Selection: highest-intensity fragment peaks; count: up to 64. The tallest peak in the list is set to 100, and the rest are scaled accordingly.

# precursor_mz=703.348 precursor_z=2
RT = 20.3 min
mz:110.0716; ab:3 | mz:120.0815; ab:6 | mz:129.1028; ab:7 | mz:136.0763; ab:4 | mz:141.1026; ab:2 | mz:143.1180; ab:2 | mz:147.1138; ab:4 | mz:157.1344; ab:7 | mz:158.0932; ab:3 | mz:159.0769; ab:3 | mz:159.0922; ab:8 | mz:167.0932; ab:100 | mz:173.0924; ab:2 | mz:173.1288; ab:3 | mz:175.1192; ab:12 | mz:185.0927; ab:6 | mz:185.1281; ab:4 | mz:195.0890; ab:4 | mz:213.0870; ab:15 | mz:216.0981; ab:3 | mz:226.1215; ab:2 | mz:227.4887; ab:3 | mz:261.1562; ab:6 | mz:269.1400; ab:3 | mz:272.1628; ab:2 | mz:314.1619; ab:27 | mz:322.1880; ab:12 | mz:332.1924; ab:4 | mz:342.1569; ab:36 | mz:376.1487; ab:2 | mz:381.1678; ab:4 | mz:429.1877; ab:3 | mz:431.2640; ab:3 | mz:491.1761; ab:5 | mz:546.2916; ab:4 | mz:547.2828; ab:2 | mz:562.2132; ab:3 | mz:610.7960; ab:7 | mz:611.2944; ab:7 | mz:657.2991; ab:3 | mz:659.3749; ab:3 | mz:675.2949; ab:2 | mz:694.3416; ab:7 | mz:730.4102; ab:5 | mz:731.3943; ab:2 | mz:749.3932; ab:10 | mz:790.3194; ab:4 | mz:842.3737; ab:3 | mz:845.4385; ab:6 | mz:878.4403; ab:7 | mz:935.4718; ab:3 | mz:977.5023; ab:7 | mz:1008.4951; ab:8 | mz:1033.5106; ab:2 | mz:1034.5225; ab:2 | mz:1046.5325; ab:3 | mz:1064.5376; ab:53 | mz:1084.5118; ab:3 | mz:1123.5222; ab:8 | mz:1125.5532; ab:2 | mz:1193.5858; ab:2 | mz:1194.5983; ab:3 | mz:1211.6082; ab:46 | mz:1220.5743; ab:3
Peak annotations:
175.1192,y1
322.1880,y2
749.3932,y6
878.4403,y7
977.5023,y8
1064.5376,y9
1211.6082,y10
342.1569,b2
429.1877,b3
657.2991,b5
842.3737,b7
1084.5118,b9
158.0932,y1-NH3
547.2828,y4-NH3
1046.5325,y9-H2O
1193.5858,y10-H2O
167.0932,a1
314.1619,a2
694.3416,precursor-H2O^2+
110.0716,imm. H
120.0815,imm. F
1194.5983,y10-H2O 13C
Best candidate: H[Carbamidomethyl]FSVEGQLEFR
Estimated confidence: 85%
Mods: carbamidomethylation on H1
Chemical formula: C63H92N18O19
Intensity explained: 66%
Bond coverage: 8 of 10
Measured neutral mass: 1404.681 Da

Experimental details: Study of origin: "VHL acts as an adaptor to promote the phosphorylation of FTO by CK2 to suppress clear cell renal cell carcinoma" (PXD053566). The sample was sourced from Homo sapiens. The proteins had been digested by trypsin. Acquisition details: instrument Q Exactive HF, fragmentation HCD.